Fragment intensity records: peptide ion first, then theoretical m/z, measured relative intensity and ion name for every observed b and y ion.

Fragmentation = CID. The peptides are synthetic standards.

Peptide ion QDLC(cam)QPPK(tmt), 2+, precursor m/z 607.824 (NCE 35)
244.093 : 10 = b2+
357.177 : 60 = b3+
376.276 : 60 = y1+
429.739 : 20 = y5++
473.328 : 80 = y2+
486.281 : 30 = y6++
517.208 : 80 = b4+
543.794 : 10 = y7++
570.381 : 999 = y3+
645.266 : 280 = b5+
698.440 : 80 = y4+
742.319 : 20 = b6+
858.471 : 50 = y5+

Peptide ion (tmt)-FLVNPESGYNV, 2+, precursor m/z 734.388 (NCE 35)
232.129 : 90 = y2+
377.239 : 90 = b1+
395.193 : 30 = y3+
452.214 : 40 = y4+
490.323 : 90 = b2+
539.246 : 120 = y5+
589.391 : 370 = b3+
668.289 : 80 = y6+
703.434 : 999 = b4+
765.341 : 270 = y7+
879.384 : 180 = y8+
929.529 : 300 = b6+
978.453 : 30 = y9+
1016.561 : 210 = b7+
1073.583 : 220 = b8+
1091.537 : 40 = y10+
1236.646 : 460 = b9+

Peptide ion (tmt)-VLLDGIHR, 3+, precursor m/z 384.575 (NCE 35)
156.593 : 230 = y2++
175.119 : 128 = y1+
213.135 : 51 = y3++
241.645 : 999 = y4++
299.159 : 435 = y5++
312.178 : 922 = y2+
329.239 : 102 = b1+
355.701 : 512 = y6++
425.262 : 102 = y3+
442.323 : 768 = b2+
482.283 : 435 = y4+
489.303 : 154 = b7++
555.407 : 410 = b3+
597.310 : 410 = y5+
670.434 : 487 = b4+
727.455 : 282 = b5+
840.539 : 51 = b6+

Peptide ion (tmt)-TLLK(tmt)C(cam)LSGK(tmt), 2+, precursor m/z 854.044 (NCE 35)
331.218 : 184 = b1+
376.276 : 999 = y1+
433.297 : 289 = y2+
444.302 : 315 = b2+
457.826 : 26 = b4++
520.329 : 473 = y3+
537.841 : 53 = b5++
557.386 : 237 = b3+
575.855 : 210 = y6++
594.383 : 53 = b6++
632.397 : 210 = y7++
633.413 : 289 = y4+
637.899 : 789 = b7++
666.410 : 53 = b8++
688.939 : 315 = y8++
793.444 : 815 = y5+
914.644 : 605 = b4+
1074.675 : 184 = b5+
1150.702 : 631 = y6+
1187.759 : 368 = b6+
1263.786 : 368 = y7+
1274.791 : 289 = b7+
1331.812 : 158 = b8+
1376.870 : 263 = y8+